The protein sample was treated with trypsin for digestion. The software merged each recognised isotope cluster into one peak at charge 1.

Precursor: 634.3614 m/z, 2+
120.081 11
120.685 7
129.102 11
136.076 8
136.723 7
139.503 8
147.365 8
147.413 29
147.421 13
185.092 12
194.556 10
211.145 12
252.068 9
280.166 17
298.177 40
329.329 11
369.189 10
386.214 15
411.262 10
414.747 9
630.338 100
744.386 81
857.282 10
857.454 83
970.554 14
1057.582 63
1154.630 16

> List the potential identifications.
IPSIINPFPNR 0.99

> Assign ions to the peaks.
120.081 imm F; 185.092 internal-PS; 211.145 b2; 280.166 b3-H2O; 298.177 b3; 369.189 y3-NH3; 386.214 y3; 411.262 b4; 630.338 y5; 744.386 y6; 857.454 y7; 970.554 y8; 1057.582 y9; 1154.630 y10

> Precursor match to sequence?
By calculation the m/z is 634.3615, which means an error of -0.2 ppm.

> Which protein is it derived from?
PHD finger protein rhinoceros (LOC113508782, A0A7E5X5F8, Trichoplusia ni), residues 1495 to 1505.

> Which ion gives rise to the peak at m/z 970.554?
What appears at m/z 970.554 is y8, namely the last 8 residues (IINPFPNR), charge 1+.

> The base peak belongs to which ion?
The identity of the m/z 630.338 peak is y5: the last 5 residues (PFPNR), charge 1+.